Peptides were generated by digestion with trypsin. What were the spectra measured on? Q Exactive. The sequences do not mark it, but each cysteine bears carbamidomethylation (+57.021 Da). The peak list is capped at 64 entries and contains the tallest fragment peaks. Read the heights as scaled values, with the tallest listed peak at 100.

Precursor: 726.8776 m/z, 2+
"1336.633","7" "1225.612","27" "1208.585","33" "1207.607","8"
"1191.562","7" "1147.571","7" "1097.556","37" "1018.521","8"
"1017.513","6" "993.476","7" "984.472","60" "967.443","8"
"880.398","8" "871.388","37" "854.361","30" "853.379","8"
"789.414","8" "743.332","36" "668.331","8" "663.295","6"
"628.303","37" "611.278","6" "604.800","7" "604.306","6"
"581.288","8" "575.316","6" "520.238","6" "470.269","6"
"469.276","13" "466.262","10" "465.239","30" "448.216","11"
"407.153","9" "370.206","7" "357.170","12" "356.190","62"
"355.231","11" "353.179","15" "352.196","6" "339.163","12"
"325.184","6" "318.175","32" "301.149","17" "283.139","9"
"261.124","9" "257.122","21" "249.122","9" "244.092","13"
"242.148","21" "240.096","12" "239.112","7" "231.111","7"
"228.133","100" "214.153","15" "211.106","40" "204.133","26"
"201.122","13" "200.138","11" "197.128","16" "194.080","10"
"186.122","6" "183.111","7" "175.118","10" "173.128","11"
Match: VQQLLQDYFNGK
ID confidence: firm, 99%
Modified residues: none
Precursor mass error: -0.2 ppm
Share of listed intensity explained: 77%
Backbone bonds with an ion: 9 of 11
Precursor neutral mass: 1451.741 Da
Stretches of unproven order: V1-Q2, G11-K12
Fragment ions: 228.133 (b_2+); 356.190 (b_3+); 984.472 (y_8+); 211.106 (b_2-NH3+); 1097.556 (y_9+); 628.303 (y_5+); 871.388 (y_7+); 743.332 (y_6+); 1208.585 (y_10-NH3+); 318.175 (y_3+); 465.239 (y_4+); 854.361 (y_7-NH3+); 1225.612 (y_10+); 204.133 (y_2+); 242.148 (internal QL); 257.122 (internal QQ); 301.149 (y_3-NH3+); 214.153 (internal QL-CO); 469.276 (b_4+); 244.092 (internal QD); 339.163 (b_3-NH3+); 355.231 (internal QLL); 448.216 (y_4-NH3+); 200.138 (a_2+); 407.153 (internal QDY); 1207.607 (y_10-H2O+); 853.379 (y_7-H2O+); 668.331 (y_11-H2O++); 967.443 (y_8-NH3+); 1336.633 (y_11-NH3+); 604.800 (y_10-NH3++); 370.206 (internal QQL); 611.278 (y_5-NH3+); 186.122 (y_2-H2O+); 604.306 (y_10-H2O++); 520.238 (internal LQDY)